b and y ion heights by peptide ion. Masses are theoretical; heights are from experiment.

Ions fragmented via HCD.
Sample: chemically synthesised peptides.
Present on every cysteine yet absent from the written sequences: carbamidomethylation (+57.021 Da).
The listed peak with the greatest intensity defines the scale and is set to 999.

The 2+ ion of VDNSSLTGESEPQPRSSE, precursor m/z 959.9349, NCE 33
215.103 150 b2
329.146 140 b3
416.178 70 b4
478.226 30 y4
503.210 40 b5
575.278 609 y5
616.294 20 b6
703.337 40 y6
717.341 20 b7
800.390 999 y7
929.432 120 y8
1016.464 350 y9
1145.507 120 y10
1202.528 500 y11
1303.576 549 y12
1416.660 170 y13
1503.692 120 y14
1590.724 40 y15

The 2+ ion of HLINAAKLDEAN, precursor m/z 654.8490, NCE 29
133.061 150 y1
204.098 70 y2
251.150 999 b2
364.234 130 b3
488.782 120 b9++
549.314 110 b5
588.822 190 b11++
620.352 190 b6
689.346 70 y6
945.464 200 y9
976.557 80 b9
1058.548 509 y10

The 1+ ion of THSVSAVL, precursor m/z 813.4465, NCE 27
231.170 20 y2
239.114 490 b2
326.146 320 b3
425.214 270 b4
512.246 200 b5
575.340 30 y6
583.283 689 b6
682.352 999 b7
712.399 50 y7

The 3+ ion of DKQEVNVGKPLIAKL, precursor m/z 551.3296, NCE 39
132.102 662 y1
244.129 620 b2
260.197 999 y2
327.731 326 y6++
331.234 757 y3
372.188 442 b3
444.318 421 y4
501.230 421 b4
557.402 126 y5
600.299 389 b5
654.455 904 y6
704.930 179 y13++
714.342 337 b6
813.410 210 b7
839.571 284 y8
870.432 116 b8
938.640 74 y9
998.527 63 b9
1052.683 105 y10
1151.751 95 y11

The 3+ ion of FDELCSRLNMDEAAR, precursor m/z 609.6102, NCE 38
175.119 869 y1
246.156 50 y2
263.103 949 b2
317.193 450 y3
392.145 280 b3
446.236 959 y4
538.269 90 y9++
561.263 300 y5
581.785 350 y10++
661.801 949 y11++
692.303 250 y6
718.343 749 y12++
782.864 999 y13++
806.346 340 y7
840.377 749 y14++
919.430 350 y8

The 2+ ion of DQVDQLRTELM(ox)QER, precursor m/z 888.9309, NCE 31
175.119 395 y1
244.093 364 b2
343.161 104 b3
432.220 62 y3
458.188 62 b4
596.311 21 y9++
660.340 739 y10++
692.340 114 y5
699.331 62 b6
831.417 999 y13++
855.432 62 b7
922.430 104 y7
1085.522 187 b9
1198.606 83 b10
1602.743 73 b13